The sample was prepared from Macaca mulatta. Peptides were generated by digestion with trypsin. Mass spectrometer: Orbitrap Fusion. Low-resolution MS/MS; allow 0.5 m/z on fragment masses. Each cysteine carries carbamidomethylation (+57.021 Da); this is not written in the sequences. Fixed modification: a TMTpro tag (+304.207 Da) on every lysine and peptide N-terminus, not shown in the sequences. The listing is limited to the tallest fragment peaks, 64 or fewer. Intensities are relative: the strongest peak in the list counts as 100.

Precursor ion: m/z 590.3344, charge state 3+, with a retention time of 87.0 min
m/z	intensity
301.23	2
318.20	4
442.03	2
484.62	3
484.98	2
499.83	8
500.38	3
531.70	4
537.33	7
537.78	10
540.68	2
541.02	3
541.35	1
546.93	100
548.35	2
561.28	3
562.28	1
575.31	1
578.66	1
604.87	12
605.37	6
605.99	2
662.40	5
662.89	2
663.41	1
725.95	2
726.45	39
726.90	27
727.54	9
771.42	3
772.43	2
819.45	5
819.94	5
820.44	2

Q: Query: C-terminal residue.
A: L/I (leucine or isoleucine).

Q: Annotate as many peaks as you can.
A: 318.20 (y2 +WI), 561.28 (y4 +DQ), 771.42 (y6 +PI), 499.83 (b3^2 +KTC), 548.35 (b4^2 +P), 604.87 (b5^2 +I), 662.40 (b6^2 +D), 726.45 (b7^2 +Q), 819.45 (b8^2 +W), 562.28 (y4 iso1), 772.43 (y6 iso1)

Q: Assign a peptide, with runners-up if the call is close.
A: KTCPIDQWI [confident, 99%]

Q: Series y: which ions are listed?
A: y2, y4 and y6.

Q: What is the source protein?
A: Beta-microseminoprotein (MSMB, P25142), residues 105 to 113; it is shared, with other genes numbering 1.

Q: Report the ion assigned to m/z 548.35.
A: The peak at m/z 548.35 belongs to b4^2, i.e. the first 4 residues (KTCP), charge 2+.